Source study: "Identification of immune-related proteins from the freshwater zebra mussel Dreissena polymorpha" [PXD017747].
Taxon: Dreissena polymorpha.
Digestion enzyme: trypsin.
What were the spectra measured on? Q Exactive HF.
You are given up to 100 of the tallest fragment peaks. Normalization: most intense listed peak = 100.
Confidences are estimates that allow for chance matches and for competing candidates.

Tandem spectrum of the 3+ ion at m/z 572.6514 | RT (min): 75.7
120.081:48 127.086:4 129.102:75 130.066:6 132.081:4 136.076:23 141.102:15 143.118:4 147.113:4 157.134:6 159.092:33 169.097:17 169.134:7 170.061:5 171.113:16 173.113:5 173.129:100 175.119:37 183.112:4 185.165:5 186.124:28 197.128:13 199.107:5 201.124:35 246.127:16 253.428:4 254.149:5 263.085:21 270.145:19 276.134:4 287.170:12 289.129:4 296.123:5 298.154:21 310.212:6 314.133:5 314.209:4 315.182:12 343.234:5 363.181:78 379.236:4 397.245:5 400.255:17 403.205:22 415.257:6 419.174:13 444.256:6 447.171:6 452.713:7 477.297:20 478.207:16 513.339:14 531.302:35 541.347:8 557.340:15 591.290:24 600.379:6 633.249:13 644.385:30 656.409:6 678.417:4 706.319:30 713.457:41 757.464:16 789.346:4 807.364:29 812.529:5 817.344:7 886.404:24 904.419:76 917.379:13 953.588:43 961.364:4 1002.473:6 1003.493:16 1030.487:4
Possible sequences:
1) SLLTK[+57.0215]LVPTDLDGMR 0.90
Modifications: carbamidomethylation on K5 | Calculated monoisotopic mass: 1714.9288 Da | Share of listed intensity explained: 49% | Cleavages seen: 12 of 14 | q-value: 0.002 | Protein: Uncharacterized protein (DPMN_026950, A0A9D4RET4) | Protein positions: 146-160 | Precursor neutral mass: 1714.932 Da
Interpreted peaks:
173.129: a2
363.181: y3
904.419: y8
713.457: b6
175.119: y1
201.124: b2
706.319: y6
807.364: y7
886.404: y8-H2O
591.290: y5
400.255: int LTK[+57.0215]
171.113: int PT-CO
1003.493: y9
478.207: y4
513.339: int LLTK[+57.0215]
197.128: int VP
287.170: int TK[+57.0215]
169.134: int VP-CO
452.713: y8++
310.212: int LVP
415.257: b4
600.379: b5
812.529: b7
296.123: int PTD-H2O
314.133: int PTD
397.245: b4-H2O
199.107: int PT
789.346: y7-H2O
314.209: b3
289.129: y2-NH3
183.112: b2-H2O